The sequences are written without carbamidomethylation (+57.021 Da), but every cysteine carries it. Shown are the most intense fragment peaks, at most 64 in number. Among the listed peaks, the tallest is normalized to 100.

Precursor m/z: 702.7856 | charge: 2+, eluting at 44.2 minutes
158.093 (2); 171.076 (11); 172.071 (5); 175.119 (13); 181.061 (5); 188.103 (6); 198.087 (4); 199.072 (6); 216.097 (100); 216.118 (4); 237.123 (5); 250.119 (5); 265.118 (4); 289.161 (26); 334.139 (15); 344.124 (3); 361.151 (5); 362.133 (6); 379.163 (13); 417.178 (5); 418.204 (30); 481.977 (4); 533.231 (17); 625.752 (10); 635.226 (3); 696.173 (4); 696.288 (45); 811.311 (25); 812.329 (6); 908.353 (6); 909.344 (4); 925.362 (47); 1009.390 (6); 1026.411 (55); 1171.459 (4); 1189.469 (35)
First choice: TNYTNDYDENR
Assignment confidence: 0.99
PTMs: none | Formula: C57H81N17O25 | Calculated monoisotopic mass: 1403.5590 Da | Mass error: -1.6 ppm | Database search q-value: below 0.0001 | Protein's organism: Pseudomonas aeruginosa | Measured neutral mass: 1403.557 Da
Ions assigned:
y1-NH3: 158.09
y1: 175.12
a2: 188.10
b2-H2O: 198.09
b2-NH3: 199.07
b2: 216.10
internal-YT-CO: 237.12
internal-YT: 265.12
y2: 289.16
b3-H2O: 361.15
b3-NH3: 362.13
b3: 379.16
y3: 418.20
y4: 533.23
y5: 696.29
y7: 925.36
y8-NH3: 1009.39
y8: 1026.41
y9-H2O: 1171.46
y9: 1189.47

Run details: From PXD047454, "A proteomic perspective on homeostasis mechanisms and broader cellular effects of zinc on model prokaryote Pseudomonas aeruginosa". Organism of origin: Pseudomonas aeruginosa PAO1. Conditions of this sample: material: cells; medium: M9 minimal medium; time: 16 h (mid-log phase). Proteolysis was carried out with trypsin. Spectra were acquired on Q Exactive.